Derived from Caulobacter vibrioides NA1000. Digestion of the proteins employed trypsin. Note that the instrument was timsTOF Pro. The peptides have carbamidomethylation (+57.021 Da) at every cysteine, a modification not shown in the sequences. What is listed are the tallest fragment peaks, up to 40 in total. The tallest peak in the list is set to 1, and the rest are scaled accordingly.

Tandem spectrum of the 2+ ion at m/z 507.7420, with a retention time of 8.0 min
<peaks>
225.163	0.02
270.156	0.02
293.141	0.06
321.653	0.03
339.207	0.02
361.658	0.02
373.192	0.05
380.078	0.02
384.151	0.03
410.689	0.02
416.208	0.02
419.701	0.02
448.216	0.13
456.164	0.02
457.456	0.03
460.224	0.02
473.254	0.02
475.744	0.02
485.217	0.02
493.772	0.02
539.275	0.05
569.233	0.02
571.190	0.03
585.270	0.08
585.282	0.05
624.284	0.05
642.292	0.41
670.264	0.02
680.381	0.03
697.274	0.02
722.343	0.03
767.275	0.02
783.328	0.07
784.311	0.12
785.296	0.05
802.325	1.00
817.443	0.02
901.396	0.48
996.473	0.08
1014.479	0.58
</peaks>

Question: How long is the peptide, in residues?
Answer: Number of residues: 9.

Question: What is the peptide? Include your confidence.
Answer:
1. IVCGHTDGR [0.99]

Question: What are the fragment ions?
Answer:
y5++: 293.141
y6++: 321.653
b3: 373.192
y4: 448.216
internal CGHT: 456.164
y5: 585.270
y6-H2O: 624.284
y6: 642.292
y7-H2O: 784.311
y7-NH3: 785.296
y7: 802.325
y8: 901.396
prec: 1014.479

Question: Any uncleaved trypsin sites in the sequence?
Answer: Zero missed sites.

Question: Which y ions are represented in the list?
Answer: y4, y5, y6, y7 and y8.

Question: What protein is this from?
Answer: Methyltransferase (CCNA_01748, A0A0H3C8W5), residues 89 to 97.